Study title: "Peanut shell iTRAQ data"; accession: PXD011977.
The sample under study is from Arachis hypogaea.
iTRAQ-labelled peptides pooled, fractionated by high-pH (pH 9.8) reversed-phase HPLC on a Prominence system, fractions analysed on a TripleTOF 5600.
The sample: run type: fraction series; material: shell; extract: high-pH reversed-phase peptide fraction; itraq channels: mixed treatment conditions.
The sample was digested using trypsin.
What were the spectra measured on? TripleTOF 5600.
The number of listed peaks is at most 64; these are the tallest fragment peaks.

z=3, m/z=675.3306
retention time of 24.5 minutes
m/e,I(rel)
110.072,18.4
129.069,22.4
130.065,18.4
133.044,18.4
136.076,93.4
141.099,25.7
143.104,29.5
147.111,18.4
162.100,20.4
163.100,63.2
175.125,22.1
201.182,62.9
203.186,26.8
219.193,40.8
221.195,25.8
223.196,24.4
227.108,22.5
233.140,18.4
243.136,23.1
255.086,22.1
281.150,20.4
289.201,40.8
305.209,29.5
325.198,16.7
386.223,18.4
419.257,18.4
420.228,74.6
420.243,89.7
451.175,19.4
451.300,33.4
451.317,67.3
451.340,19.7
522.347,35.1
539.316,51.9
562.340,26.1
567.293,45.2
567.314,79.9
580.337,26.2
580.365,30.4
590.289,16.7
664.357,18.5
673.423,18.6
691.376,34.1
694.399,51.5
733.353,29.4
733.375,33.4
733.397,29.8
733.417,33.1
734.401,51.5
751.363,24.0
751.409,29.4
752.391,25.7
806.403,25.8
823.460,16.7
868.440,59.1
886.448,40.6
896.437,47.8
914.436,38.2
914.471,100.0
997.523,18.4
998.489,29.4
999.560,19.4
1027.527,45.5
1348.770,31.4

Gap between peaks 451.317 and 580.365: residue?
The gap comes to 129.048. The residue that fits is glutamate (E), residue mass 129.043.

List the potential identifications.
(itraq8)-DFPSYIEC(cam)QEK(itraq8)
Confidence in the match: very strong, 99%
Next best: none in contention

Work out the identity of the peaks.
- 133.044: Imm-C(cam)
- 136.076: Imm-Y
- 420.243: b1+
- 451.317: y1+
- 539.316: a2+
- 562.340: y2-H2O+
- 567.314: b2+
- 580.365: y2+
- 664.357: b3+
- 733.375: b4-H2O+
- 868.440: y4+
- 896.437: b5-H2O+
- 914.471: b5+
- 1027.527: b6+